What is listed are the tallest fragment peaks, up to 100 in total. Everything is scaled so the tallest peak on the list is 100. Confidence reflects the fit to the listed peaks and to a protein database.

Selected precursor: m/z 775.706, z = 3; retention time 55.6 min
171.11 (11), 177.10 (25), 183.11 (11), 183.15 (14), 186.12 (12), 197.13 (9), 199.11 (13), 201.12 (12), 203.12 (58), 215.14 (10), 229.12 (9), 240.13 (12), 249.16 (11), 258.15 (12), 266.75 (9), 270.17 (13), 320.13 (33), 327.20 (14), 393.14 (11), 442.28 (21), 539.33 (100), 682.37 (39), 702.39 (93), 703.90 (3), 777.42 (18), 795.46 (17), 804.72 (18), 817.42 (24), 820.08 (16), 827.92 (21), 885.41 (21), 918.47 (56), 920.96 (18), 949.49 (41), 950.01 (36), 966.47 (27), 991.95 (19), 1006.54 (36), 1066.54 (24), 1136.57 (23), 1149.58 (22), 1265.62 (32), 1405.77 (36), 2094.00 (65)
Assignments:
442.28  y4+
539.33  y5+
270.17  y5++
702.39  y6+
817.42  y7+
918.47  y8+
1136.57  y10+
1265.62  y11+
2094.00  b18+
203.12  a2+
171.11  int(LG)
197.13  int(VP)
199.11  int(PT)
201.12  int(VE-CO)
229.12  int(VE)
327.20  int(PTK)
Candidate sequences:
1. MVPTKPM[Oxidation]C[Carbamidomethyl]VEAFTDYPPLGR 0.55
2. M[Oxidation]VPTKPMC[Carbamidomethyl]VEAFTDYPPLGR 0.35
Species: Candida albicans

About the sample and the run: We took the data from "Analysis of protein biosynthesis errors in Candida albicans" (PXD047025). Species: Candida albicans. Conditions of this sample: strain: T0; genotype: wild type; material: cells; medium: YPD; time: exponential phase (OD 1.0-1.5). Digestion was done with trypsin. The peptides were measured on Q Exactive.